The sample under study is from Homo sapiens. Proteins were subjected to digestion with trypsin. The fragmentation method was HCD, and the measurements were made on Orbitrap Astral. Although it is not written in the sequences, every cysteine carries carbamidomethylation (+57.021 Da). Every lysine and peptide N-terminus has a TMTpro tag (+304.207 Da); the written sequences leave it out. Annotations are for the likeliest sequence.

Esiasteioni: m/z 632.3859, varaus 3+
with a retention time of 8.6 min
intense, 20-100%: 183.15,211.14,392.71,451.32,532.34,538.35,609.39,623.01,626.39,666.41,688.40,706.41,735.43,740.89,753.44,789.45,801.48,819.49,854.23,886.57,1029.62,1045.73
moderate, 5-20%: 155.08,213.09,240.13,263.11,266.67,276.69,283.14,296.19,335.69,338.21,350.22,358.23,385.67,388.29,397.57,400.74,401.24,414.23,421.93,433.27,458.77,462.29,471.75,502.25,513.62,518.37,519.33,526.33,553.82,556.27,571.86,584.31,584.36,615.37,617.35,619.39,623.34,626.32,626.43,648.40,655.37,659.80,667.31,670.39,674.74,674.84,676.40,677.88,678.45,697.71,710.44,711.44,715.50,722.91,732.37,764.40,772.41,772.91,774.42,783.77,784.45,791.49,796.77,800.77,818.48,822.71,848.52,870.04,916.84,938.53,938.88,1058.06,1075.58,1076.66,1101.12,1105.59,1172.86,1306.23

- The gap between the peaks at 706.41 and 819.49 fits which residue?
  The residue mass of leucine or isoleucine (L/I) is 113.08, which matches the gap of 113.08.

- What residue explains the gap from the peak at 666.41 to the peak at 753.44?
  Taking the difference yields 87.03, in agreement with serine (S), residue mass 87.03.

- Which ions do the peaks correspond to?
  * 451.32 = y1
* 276.69 = y2²⁺
* 609.39 = y3
* 666.41 = y4
* 753.44 = y5
* 1076.66 = y8
* 433.27 = b1
* 532.34 = b2
* 706.41 = b4
* 819.49 = b5
* 1029.62 = b7
* 296.19 = y3-H2O²⁺
* 648.40 = y4-H2O
* 735.43 = y5-H2O
* 848.52 = y6-H2O
* 688.40 = b4-H2O
* 801.48 = b5-H2O
* 791.49 = a5
* 626.39 = p-H2O³⁺

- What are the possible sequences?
  QVSSIPIISGGTK, probability 0.99

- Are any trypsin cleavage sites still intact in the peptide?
  No missed sites.

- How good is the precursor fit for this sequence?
  The computed m/z is 632.3868; the error is therefore -1.4 ppm.

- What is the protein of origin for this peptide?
  Intermembrane lipid transfer protein VPS13C (VPS13C, Q709C8), residues 846 to 858.

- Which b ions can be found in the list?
  b1, b2, b4, b5 and b7.